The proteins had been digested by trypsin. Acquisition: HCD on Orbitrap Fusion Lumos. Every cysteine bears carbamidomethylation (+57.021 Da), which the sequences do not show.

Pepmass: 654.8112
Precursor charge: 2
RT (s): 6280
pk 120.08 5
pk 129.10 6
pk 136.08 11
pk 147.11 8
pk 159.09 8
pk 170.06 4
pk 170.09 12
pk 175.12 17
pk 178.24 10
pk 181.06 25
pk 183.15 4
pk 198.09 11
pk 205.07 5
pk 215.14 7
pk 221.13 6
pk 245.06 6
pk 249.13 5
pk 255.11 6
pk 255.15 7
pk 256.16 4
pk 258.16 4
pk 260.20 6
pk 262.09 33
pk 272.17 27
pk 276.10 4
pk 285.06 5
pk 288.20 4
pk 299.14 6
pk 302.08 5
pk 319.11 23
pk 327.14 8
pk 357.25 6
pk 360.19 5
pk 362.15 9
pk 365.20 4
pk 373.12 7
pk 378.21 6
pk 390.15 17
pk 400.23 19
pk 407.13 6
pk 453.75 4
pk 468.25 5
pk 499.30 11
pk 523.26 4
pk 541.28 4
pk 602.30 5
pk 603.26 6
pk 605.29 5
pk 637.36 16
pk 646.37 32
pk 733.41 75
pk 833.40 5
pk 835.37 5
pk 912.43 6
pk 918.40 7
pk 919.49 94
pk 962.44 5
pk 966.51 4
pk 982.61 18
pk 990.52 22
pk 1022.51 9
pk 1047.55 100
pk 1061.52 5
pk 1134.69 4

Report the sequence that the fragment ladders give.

The precursor ion at m/z 654.8112 carries charge 2+, so its neutral mass is 1307.608 Da.

The y ions, taken from the C-terminus, build up from water plus a proton (19.018):
y1 175.12: +156.10 = R
y2 272.17: +97.05 = P
y3 400.23: +128.06 = Q
y4 499.30: +99.07 = V
y5 646.37: +147.07 = F
y6 733.41: +87.04 = S
y7 919.49: +186.08 = W
y8 990.52: +71.03 = A
y9 1047.55: +57.03 = G
Between the last y ion and the whole peptide (MH+): 261.07 = maybe C(+57.02) + T, or M(+15.99) + N; order not shown

b ladder as read from the N-terminus, with a proton (1.007) as the base:
b2 262.09: +261.08 = maybe C(+57.02) + T, or M(+15.99) + N; order not shown
b3 319.11: +57.02 = G
b4 390.15: +71.04 = A

So far the sequence reads (261.08 Da)GAWSFVQPR, with masses in place of the unread parts.

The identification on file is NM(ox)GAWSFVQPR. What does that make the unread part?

The gap of 261.08 is NM(ox), calculated 261.078.
Peptide mass: 1307.608 Da (calculated).

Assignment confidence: firm, 99%
Peak assignments:
120.08: imm(F)
159.09: imm(W)
175.12: y1
198.09: b2-CH4SO
205.07: int. M(ox)G
245.06: b2-NH3
255.11: b3-CH4SO
255.15: y2-NH3
262.09: b2
272.17: y2
276.10: int. M(ox)GA
302.08: b3-NH3
319.11: b3
362.15: a4
373.12: b4-NH3
390.15: b4
400.23: y3
499.30: y4
646.37: y5
733.41: y6
919.49: y7
990.52: y8
1047.55: y9